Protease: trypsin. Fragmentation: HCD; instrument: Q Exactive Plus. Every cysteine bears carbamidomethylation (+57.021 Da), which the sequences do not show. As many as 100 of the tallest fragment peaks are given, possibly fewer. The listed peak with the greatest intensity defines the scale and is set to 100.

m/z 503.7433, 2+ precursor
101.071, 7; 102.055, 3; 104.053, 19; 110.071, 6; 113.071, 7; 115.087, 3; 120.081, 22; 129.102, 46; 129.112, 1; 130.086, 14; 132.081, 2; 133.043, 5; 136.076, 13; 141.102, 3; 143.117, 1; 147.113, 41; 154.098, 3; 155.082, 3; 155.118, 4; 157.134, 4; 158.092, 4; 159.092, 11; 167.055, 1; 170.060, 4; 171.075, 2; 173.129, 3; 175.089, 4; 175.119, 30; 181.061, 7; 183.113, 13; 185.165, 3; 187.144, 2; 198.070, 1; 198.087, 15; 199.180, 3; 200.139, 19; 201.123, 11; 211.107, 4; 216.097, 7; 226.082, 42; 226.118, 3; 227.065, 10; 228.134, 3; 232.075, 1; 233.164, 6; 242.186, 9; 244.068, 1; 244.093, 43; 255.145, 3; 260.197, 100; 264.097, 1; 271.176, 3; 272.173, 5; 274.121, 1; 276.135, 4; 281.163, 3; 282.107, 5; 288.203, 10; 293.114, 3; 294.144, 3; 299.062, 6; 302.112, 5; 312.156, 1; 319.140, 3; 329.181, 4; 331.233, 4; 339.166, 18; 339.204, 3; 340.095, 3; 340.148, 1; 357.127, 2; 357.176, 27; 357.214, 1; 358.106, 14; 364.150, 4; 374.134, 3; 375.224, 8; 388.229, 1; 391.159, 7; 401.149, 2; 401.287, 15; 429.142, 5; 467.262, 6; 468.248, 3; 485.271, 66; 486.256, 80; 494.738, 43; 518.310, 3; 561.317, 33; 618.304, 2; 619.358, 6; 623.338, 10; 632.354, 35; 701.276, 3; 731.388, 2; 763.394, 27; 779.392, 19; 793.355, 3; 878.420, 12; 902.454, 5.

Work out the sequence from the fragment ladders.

At charge 2+, a precursor m/z of 503.7433 gives a neutral mass of 1005.472 Da.

y series (read from the C-terminus; start 19.018, water plus a proton):
y1 175.119: +156.101 = R
y2 288.203: +113.084 = L/I
y3 401.287: +113.084 = L/I
y4 561.317: +160.030 = C(+57.02)
y5 632.354: +71.037 = A
y6 763.394: +131.040 = M
y7 878.420: +115.026 = D
Last y ion to whole peptide (MH+): 128.06 = Q

The peptide assignment is QDMACLIR, for which the calculated mass is 1005.474 Da. The ladders do not distinguish L from I.

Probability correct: 99%
Fragment matches:
b2	244.09
p-H2O^2	494.74
b2-H2O	226.08
y5	632.35
y4	561.32
y1	175.12
y6	763.39
imm. M	104.05
y3	401.29
b3-NH3	358.11
y7	878.42
b2-NH3	227.07
y2	288.20
a1	101.07
a2	216.10
imm. C(cam)	133.04
b4-NH3	429.14
y1-NH3	158.09
y2-NH3	271.18
y4^2	281.16
b6-H2O	701.28
imm. R	129.11